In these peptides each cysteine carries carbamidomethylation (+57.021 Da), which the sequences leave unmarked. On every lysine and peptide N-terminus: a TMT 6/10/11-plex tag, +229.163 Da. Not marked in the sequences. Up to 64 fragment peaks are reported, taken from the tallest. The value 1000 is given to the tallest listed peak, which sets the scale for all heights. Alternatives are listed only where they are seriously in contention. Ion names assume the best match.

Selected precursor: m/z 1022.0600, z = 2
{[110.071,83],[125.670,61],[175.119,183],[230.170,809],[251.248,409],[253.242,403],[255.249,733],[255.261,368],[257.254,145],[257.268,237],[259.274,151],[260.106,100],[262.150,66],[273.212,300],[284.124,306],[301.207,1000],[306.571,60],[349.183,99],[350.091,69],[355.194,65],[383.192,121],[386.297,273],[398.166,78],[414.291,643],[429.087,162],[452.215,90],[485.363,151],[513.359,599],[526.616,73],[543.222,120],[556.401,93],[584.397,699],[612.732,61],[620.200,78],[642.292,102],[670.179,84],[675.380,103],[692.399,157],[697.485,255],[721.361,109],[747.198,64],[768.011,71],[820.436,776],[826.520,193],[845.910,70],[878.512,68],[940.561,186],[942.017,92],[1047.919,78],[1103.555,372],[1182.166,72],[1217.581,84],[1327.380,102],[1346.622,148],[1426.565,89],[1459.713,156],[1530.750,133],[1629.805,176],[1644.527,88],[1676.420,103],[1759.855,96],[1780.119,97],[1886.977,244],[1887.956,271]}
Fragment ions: {"y1": 175.119, "whole tag": 230.170, "int(VC)": 260.106, "y2": 262.150, "a1": 273.212, "int(PAD)": 284.124, "b1": 301.207, "y3": 349.183, "int(PADV)": 383.192, "a2": 386.297, "int(NPAD)": 398.166, "b2": 414.291, "a3": 485.363, "b3": 513.359, "int(PADVC)": 543.222, "a4": 556.401, "b4": 584.397, "int(PADVCV)": 642.292, "b5": 697.485, "y6": 721.361, "y7": 820.436, "b6": 826.520, "b7": 940.561, "y10": 1103.555, "y11": 1217.581, "y12": 1346.622, "y13": 1459.713, "y14": 1530.750, "y15": 1629.805}
Putative peptide: AIVAIENPADVCVISSR (prob. 0.99)
Mods: only the fixed ones
Calculated monoisotopic mass: 2042.1033 Da
Bonds covered: 12 of 16
Source protein: Small ribosomal subunit protein uS2 (RPSA, A0A3Q2CKS0)

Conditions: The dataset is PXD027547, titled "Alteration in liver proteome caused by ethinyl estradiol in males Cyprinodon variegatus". The analysed material came from Cyprinodon variegatus. Digested with trypsin. Run on LTQ Orbitrap Elite.